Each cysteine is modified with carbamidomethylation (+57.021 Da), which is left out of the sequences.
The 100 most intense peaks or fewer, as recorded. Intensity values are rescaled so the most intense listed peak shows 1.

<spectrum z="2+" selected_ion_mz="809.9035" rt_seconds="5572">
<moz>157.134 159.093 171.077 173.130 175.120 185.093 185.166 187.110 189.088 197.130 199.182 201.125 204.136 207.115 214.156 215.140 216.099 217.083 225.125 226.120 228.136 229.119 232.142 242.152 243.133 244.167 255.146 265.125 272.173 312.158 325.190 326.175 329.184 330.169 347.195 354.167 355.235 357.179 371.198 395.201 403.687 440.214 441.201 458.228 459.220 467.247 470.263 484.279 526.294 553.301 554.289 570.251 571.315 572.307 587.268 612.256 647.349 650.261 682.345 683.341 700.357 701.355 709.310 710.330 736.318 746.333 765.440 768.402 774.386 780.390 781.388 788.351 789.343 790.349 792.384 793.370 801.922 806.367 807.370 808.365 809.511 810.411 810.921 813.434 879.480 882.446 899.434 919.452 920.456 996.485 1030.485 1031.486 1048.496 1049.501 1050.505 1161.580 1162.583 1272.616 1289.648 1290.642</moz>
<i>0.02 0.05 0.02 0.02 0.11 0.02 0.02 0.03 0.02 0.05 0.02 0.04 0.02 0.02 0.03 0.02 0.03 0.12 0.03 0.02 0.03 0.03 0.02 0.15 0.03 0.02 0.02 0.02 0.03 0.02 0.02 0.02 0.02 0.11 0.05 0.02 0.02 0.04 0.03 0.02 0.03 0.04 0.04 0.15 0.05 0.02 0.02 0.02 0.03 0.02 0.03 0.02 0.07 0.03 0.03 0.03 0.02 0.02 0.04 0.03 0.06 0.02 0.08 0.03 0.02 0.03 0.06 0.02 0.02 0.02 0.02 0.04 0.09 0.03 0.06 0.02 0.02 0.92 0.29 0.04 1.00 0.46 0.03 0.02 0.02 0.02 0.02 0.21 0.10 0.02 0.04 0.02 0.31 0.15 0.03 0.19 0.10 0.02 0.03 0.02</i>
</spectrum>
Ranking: {"TDLQIELPPGCYGR": "99%"}
PTMs: only the fixed ones
Theoretical neutral mass: 1617.7821 Da
Precursor error: +6.4 ppm
Backbone bonds with an ion: 10 of 13
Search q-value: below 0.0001
Source protein: Deoxyuridine 5'-triphosphate nucleotidohydrolase (101741979, A0A8R2ALK9)
Position in protein: 51-64
Taxon: Bombyx mori
Precursor neutral mass: 1617.792 Da
Matched peaks: y1+ = 175.120 | y2+ = 232.142 | y5+ = 612.256 | y6+ = 709.310 | y7+ = 806.367 | y7++ = 403.687 | y8+ = 919.452 | y9+ = 1048.496 | y10+ = 1161.580 | y11+ = 1289.648 | b2+ = 217.083 | b3+ = 330.169 | b4+ = 458.228 | b5+ = 571.315 | b6+ = 700.357 | b7+ = 813.434 | y7-NH3+ = 789.343 | y9-H2O+ = 1030.485 | y11-NH3+ = 1272.616 | b3-H2O+ = 312.158 | b4-H2O+ = 440.214 | b4-NH3+ = 441.201 | b5-H2O+ = 553.301 | b5-NH3+ = 554.289 | b6-H2O+ = 682.345 | a2+ = 189.088 | DL-CO internal = 201.125 | LQ-CO internal = 214.156 | DL internal = 229.119 | LQ internal = 242.152 | LQI internal = 355.235 | DLQ internal = 357.179 | QIE internal = 371.198 | DLQI internal = 470.263 | LQIE internal = 484.279 | b6+ 13C = 701.355 | y7-NH3+ 13C = 790.349 | y7+ 13C = 807.370 | y8+ 13C = 920.456 | y9-H2O+ 13C = 1031.486 | y9+ 13C = 1049.501 | y9+ 13C2 = 1050.505 | y10+ 13C = 1162.583 | y11+ 13C = 1290.642

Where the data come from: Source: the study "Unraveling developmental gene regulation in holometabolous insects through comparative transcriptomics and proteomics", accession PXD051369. The sample was obtained from Bombyx mori. Recorded for this sample: material: whole animal; time: egg, freshly laid (white); stage: egg. Proteolytic enzyme: trypsin. Measured on Orbitrap Exploris 480 (HCD).